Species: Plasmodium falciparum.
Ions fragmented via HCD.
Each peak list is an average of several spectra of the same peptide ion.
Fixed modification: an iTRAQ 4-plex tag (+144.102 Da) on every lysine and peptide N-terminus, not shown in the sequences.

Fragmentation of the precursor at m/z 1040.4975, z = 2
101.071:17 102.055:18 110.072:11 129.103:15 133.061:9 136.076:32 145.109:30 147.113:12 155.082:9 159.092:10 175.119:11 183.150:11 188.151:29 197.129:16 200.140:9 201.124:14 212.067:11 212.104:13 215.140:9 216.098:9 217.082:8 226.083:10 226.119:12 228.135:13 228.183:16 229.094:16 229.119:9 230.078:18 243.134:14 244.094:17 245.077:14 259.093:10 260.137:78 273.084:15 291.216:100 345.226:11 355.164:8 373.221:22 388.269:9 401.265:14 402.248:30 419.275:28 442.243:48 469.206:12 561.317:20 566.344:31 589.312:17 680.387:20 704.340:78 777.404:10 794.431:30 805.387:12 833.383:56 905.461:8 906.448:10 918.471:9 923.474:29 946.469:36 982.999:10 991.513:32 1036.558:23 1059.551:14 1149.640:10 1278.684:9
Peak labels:
| m/z | ion |
|---|---|
| 101.071 | imm Q |
| 102.055 | imm E |
| 145.109 | whole tag |
| 215.140 | internal EL-CO |
| 216.098 | internal EN-CO |
| 217.082 | internal DE-CO |
| 226.083 | internal EN-H2O |
| 229.094 | internal NN |
| 243.134 | internal EL |
| 244.094 | internal EN |
| 245.077 | internal DE |
| 260.137 | b1 |
| 291.216 | y1 |
| 345.226 | a2 |
| 373.221 | b2 |
| 401.265 | y2-H2O |
| 402.248 | y2-NH3 |
| 419.275 | y2 |
| 442.243 | b3-H3PO4 |
| 566.344 | y3 |
| 589.312 | b4-H3PO4 |
| 680.387 | y4 |
| 704.340 | b5-H3PO4 |
| 777.404 | y5-NH3 |
| 794.431 | y5 |
| 833.383 | b6-H3PO4 |
| 905.461 | y6-H2O |
| 906.448 | y6-NH3 |
| 923.474 | y6 |
| 946.469 | b7-H3PO4 |
| 991.513 | prec-H3PO4++ |
| 1036.558 | y7 |
| 1059.551 | b8-H3PO4 |
| 1149.640 | y8 |
| 1278.684 | y9 |
Best hit: DLS[Phospho]FDELLENNFQK - high
Calculated mass: 2078.9805 Da; Explained intensity: 70%; Residues whose order the peaks leave open: S3-D5